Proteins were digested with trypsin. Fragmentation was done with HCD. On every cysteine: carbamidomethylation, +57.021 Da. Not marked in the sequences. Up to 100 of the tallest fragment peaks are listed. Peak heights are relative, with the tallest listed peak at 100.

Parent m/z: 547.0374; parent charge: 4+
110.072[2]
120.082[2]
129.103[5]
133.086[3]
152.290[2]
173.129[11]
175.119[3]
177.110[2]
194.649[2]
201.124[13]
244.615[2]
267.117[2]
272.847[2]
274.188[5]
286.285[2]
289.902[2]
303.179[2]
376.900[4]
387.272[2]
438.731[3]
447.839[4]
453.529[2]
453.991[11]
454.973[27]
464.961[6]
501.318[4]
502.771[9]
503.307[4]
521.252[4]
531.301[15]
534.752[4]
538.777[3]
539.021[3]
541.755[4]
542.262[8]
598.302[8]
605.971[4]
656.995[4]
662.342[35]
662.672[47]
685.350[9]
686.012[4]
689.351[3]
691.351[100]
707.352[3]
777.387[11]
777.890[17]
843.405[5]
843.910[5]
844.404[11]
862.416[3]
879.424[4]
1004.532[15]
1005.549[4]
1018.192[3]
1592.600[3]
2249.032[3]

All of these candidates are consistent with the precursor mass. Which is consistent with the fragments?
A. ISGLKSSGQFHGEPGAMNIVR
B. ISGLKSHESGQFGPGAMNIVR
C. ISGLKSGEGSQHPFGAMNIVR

C - ISGLKSGEGSQHPFGAMNIVR. Looking at matched b and y ions, we get 10 for A, 9 for B and 12 for C.

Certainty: 99%
Matched peaks: 691.351 is y_20+++ | 662.672 is y_19+++ iso1 | 662.342 is y_19+++ | 777.890 is b_16++ iso1 | 1004.532 is y_9+ | 201.124 is b_2+ | 777.387 is b_16++ | 173.129 is a_2+ | 502.771 is y_9++ | 843.910 is y_16++ | 274.188 is y_2+ | 501.318 is y_4+ | 707.352 is y_13++ | 175.119 is y_1+ | 110.072 is imm. H | 387.272 is y_3+ | 120.082 is imm. F